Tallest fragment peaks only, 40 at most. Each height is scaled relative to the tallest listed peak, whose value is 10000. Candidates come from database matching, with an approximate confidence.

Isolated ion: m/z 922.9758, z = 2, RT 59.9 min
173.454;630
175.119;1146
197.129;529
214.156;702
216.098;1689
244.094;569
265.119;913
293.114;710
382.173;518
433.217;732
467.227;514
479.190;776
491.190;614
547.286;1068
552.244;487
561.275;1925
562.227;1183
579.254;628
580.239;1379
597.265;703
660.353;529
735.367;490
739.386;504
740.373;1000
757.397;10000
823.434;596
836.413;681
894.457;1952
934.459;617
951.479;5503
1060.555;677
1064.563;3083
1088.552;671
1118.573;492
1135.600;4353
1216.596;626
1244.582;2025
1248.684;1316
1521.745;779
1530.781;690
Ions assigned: 175.12 [y1 +R], 433.22 [y4 +SGN], 561.28 [y6 +GA], 757.40 [y8 +PV], 1064.56 [y11 +LGH], 1135.60 [y12 +A], 1248.68 [y13 +I], 1530.78 [y17], 216.10 [b2 +TN], 597.27 [b7], 1088.55 [b12], 739.39 [y8-H2O], 740.37 [y8-NH3], 1118.57 [y12-NH3], 579.25 [b7-H2O], 580.24 [b7-NH3], 934.46 [b11-NH3], 1060.56 [a12], 197.13 [int. PV]
Matches:
  TNVN(-nh3)GGAIALGHPVGASGNR | 70%

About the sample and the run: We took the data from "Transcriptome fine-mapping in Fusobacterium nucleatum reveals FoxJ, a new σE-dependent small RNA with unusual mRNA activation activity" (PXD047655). Material from Fusobacterium nucleatum subsp. nucleatum ATCC 23726 was analysed. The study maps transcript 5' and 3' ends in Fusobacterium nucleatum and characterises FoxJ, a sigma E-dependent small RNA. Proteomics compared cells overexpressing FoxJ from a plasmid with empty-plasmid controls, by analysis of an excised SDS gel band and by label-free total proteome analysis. Sample conditions: strain: ATCC 23726; material: cells; genome: NZ_CP028109.1. Proteins were cut into peptides with trypsin. Acquisition details: instrument Orbitrap Fusion, fragmentation HCD.